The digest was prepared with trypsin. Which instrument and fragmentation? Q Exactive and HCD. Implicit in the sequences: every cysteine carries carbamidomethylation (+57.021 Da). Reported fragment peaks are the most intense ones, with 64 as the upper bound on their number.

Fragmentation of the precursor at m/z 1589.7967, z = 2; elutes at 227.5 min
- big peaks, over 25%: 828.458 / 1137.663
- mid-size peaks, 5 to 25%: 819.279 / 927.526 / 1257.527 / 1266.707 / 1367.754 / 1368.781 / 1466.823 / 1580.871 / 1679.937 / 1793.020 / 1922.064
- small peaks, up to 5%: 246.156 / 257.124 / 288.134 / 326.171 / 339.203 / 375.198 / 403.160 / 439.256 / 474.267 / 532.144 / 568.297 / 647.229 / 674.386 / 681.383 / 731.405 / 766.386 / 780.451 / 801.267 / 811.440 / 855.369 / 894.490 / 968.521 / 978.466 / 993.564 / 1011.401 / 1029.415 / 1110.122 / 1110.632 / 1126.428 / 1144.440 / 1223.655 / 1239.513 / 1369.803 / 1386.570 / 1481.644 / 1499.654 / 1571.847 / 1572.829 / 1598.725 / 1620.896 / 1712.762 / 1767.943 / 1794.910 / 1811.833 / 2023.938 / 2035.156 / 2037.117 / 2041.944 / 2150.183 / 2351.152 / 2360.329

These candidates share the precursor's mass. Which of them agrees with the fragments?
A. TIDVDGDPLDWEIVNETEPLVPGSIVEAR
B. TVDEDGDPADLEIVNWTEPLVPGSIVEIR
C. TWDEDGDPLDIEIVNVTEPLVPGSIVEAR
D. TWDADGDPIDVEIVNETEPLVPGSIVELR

C fits best. Looking at matched b and y ions, we get 13 for A, 2 for B, 29 for C and 2 for D.

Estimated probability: 0.99
What each peak is:
* 246.156 = y2
* 375.198 = y3
* 474.267 = y4
* 674.386 = y6
* 731.405 = y7
* 828.458 = y8
* 927.526 = y9
* 1137.663 = y11
* 1266.707 = y12
* 1367.754 = y13
* 1466.823 = y14
* 1580.871 = y15
* 1679.937 = y16
* 1793.020 = y17
* 1922.064 = y18
* 2035.156 = y19
* 2150.183 = y20
* 288.134 = b2
* 403.160 = b3
* 647.229 = b5
* 819.279 = b7
* 1029.415 = b9
* 1144.440 = b10
* 1257.527 = b11
* 1386.570 = b12
* 1499.654 = b13
* 1598.725 = b14
* 1712.762 = b15
* 1811.833 = b16
* 801.267 = b7-H2O
* 1011.401 = b9-H2O
* 1126.428 = b10-H2O
* 1239.513 = b11-H2O
* 1481.644 = b13-H2O
* 326.171 = int. DPL
* 439.256 = int. PLDI
* 568.297 = int. PLDIE
* 681.383 = int. PLDIEI